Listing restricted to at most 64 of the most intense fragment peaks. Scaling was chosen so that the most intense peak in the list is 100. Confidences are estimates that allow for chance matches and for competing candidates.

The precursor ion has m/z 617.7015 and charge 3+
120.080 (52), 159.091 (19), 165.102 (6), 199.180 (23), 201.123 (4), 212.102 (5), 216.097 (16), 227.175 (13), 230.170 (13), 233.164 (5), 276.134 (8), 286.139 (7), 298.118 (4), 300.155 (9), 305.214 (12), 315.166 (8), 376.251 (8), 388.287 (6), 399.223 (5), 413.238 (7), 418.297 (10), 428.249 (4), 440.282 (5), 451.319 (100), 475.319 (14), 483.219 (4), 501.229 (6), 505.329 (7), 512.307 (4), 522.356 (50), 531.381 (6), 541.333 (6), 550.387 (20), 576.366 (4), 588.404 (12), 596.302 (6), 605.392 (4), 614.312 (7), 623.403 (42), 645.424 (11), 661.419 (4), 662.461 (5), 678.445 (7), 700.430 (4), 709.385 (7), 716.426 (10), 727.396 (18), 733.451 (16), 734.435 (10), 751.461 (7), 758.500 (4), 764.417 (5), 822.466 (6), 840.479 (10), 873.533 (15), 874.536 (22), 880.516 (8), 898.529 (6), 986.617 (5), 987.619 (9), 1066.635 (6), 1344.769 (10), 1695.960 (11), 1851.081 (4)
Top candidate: LLSQVADILFQTAK(tmtpro), probability 99%
Mods: a TMTpro tag on K14
Monoisotopic mass: 1850.0838 Da
Precursor error: -0.6 ppm
Matched intensity: 62%
Taxon: Mus musculus
Observed mass: 1850.083 Da
Fragment assignments:
mz,ion
120.080,imm(F)
199.180,a2
201.123,int LS
216.097,int SQ
227.175,b2
276.134,int FQ
286.139,int VAD
300.155,int ADI
305.214,whole tag
315.166,int SQV
399.223,int VADI
413.238,int ADIL
428.249,int LSQV
451.319,y1
505.329,y2-NH3
522.356,y2
541.333,b5
605.392,y3-H2O
623.403,y3
709.385,b7-H2O
727.396,b7
733.451,y4-H2O
734.435,y4-NH3
751.461,y4
822.466,b8-H2O
840.479,b8
880.516,y5-H2O
898.529,y5
1851.081,prec

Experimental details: The sample is from Mus musculus. The protease here was trypsin. Instrument used: Orbitrap Fusion Lumos.